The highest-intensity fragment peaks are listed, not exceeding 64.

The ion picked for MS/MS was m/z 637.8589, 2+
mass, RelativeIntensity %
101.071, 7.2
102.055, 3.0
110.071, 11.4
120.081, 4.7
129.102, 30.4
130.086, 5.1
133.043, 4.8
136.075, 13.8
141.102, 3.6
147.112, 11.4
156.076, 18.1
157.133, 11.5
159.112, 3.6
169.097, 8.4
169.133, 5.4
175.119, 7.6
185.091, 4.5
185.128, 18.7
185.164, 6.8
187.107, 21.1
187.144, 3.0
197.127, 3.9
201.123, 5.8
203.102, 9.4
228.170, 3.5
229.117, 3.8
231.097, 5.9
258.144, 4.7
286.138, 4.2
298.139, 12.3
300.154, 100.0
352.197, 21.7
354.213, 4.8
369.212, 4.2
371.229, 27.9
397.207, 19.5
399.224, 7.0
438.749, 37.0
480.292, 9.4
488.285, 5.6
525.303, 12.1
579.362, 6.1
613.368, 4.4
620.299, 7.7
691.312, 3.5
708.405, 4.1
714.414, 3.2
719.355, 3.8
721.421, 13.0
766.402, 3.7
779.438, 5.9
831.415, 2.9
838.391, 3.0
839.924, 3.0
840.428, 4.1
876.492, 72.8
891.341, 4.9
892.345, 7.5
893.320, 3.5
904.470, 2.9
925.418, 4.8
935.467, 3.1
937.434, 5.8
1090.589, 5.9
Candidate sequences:
* IADVPAEVKPVH: 99%
Modified residues: none | Calculated mass: 1273.7030 Da | Precursor error: +0.2 ppm | Matched intensity: 65% | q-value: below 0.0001 | Order not shown by the fragments: I1-A2, P10-V11
Fragment annotation:
m/z 156.08: y1+
m/z 352.20: y3+
m/z 480.29: y4+
m/z 579.36: y5+
m/z 708.41: y6+
m/z 779.44: y7+
m/z 876.49: y8+
m/z 438.75: y8++
m/z 488.29: y9++
m/z 1090.59: y10+
m/z 185.13: b2+
m/z 300.15: b3+
m/z 399.22: b4+
m/z 157.13: a2+
m/z 371.23: a4+
m/z 141.10: PA-CO internal
m/z 169.10: PA internal
m/z 169.13: VP-CO internal
m/z 197.13: VP internal
m/z 201.12: EV-CO internal
m/z 228.17: VK internal
m/z 229.12: EV internal
m/z 286.14: ADV internal
m/z 298.14: PAE internal
m/z 397.21: VPAE internal
m/z 525.30: PAEVK internal
m/z 102.06: imm E
m/z 110.07: imm H

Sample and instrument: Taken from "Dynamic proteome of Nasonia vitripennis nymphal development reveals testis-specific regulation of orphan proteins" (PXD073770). Species: Nasonia vitripennis. Cleavage enzyme: trypsin. Mass spectrometer used: Q Exactive HF.